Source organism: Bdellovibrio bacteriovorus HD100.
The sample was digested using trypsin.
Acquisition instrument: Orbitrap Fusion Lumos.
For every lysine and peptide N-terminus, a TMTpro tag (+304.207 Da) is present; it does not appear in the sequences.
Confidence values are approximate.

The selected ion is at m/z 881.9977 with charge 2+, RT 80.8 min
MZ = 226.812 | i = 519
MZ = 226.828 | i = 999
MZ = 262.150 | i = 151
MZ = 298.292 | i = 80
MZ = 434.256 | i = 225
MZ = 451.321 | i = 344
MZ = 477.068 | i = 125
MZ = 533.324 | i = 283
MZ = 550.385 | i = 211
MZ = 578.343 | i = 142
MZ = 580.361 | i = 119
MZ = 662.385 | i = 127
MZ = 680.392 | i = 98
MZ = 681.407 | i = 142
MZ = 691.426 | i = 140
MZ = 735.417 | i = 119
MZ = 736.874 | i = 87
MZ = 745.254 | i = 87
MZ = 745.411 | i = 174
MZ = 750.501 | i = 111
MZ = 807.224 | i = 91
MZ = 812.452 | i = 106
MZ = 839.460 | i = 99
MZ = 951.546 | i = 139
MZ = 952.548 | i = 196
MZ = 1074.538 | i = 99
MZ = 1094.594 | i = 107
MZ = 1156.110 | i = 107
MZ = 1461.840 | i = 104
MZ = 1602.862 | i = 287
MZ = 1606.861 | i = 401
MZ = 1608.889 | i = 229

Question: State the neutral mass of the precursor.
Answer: 1761.981 Da, calculated as (m/z − 1.00728) × 2.

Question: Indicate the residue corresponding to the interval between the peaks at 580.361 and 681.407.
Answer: Between the peaks lies a gap of 101.046, matching threonine (T), for which the residue mass is 101.048.

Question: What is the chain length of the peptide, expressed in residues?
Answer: Residue count: 10.

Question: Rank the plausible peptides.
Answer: EVFSAIMTEK, probability 99%

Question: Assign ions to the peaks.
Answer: {"451.321": "y1 +K", "580.361": "y2 +E", "681.407": "y3 +T", "812.452": "y4 +M", "434.256": "b1 +E", "533.324": "b2 +V", "680.392": "b3 +F", "951.546": "b6 +SAI", "662.385": "b3-H2O"}

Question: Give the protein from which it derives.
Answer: Methylenetetrahydrofolate--tRNA-(uracil-5-)-methyltransferase TrmFO (trmFO, Q6MHW5), residues 104 to 113.